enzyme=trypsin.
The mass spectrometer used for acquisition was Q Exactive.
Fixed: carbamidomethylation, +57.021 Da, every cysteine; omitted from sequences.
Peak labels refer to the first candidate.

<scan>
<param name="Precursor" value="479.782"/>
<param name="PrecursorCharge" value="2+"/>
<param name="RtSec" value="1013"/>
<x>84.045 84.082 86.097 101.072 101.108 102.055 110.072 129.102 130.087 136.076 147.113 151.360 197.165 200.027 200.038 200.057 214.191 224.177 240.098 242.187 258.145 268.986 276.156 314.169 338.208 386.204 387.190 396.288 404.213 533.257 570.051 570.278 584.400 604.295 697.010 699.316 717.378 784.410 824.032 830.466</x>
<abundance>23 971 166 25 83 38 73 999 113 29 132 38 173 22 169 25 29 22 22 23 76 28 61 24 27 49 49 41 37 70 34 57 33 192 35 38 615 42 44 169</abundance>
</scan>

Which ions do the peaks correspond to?
imm E-18: 84.05
imm K-17: 84.08
imm L/I: 86.10
imm Q: 101.07
a1: 101.11
imm E: 102.06
y1-18: 129.10
y1-17: 130.09
y1: 147.11
a2: 214.19
b2-18: 224.18
b2: 242.19
y2-18: 258.15
y2: 276.16
internal-IEA: 314.17
y3-18: 386.20
y3-17: 387.19
y3: 404.21
y5: 604.30
y6: 717.38
y7: 830.47

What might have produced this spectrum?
{"KLIEAQEK": 0.98}

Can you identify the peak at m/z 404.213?
Peak m/z 404.213 -> y3: the last 3 residues (QEK), charge 1+.

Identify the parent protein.
ABC transporter ATP-binding protein/permease (TPE_0953, S6A897, Treponema pedis), residues 568 to 575.

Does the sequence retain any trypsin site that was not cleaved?
The sequence shows 1: after K1.

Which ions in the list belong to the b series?
b2.